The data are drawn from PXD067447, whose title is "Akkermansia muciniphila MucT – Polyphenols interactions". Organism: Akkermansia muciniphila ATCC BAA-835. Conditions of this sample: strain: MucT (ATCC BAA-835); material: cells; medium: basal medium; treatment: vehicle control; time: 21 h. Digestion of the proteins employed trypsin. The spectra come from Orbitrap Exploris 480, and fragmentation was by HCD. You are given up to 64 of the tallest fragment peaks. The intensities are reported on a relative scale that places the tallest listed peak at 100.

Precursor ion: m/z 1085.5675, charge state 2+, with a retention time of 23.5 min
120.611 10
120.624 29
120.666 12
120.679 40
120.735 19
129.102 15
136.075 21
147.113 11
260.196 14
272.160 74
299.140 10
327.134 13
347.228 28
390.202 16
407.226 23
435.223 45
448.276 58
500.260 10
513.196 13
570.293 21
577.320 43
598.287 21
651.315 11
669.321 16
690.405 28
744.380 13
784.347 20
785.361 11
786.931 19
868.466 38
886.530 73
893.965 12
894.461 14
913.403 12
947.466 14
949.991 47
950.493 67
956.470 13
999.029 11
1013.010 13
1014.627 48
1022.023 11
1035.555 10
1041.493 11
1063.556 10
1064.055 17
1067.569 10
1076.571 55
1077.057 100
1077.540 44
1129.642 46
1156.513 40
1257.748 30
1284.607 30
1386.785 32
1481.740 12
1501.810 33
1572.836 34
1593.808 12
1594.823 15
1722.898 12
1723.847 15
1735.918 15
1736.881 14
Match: TGIYYADEKDKPVIETSLK (prob. 99%)
Elemental formula: C98H156N22O33
Theoretical neutral mass: 2169.1205 Da
Precursor mass error: -0.0 ppm
Taxon: Akkermansia muciniphila
Order not shown by the fragments: T1-I3, P12-V13
Annotation:
m/z 129.102: y1-H2O
m/z 136.075: immonium Y
m/z 147.113: y1
m/z 260.196: y2
m/z 272.160: b3
m/z 299.140: int YY-CO
m/z 327.134: int YY
m/z 347.228: y3
m/z 407.226: a4
m/z 435.223: b4
m/z 448.276: y4
m/z 513.196: int YYAD
m/z 570.293: a5
m/z 577.320: y5
m/z 598.287: b5
m/z 651.315: b6-H2O
m/z 669.321: b6
m/z 690.405: y6
m/z 784.347: b7
m/z 786.931: y14^2
m/z 868.466: y15^2
m/z 886.530: y8
m/z 913.403: b8
m/z 947.466: b17-NH3^2
m/z 949.991: y16^2
m/z 950.493: y16^2 13C
m/z 1014.627: y9
m/z 1041.493: b9
m/z 1076.571: parent-H2O^2
m/z 1077.057: parent-NH3^2
m/z 1129.642: y10
m/z 1156.513: b10
m/z 1257.748: y11
m/z 1284.607: b11
m/z 1386.785: y12
m/z 1501.810: y13
m/z 1572.836: y14
m/z 1593.808: b14
m/z 1594.823: b14 13C
m/z 1735.918: y15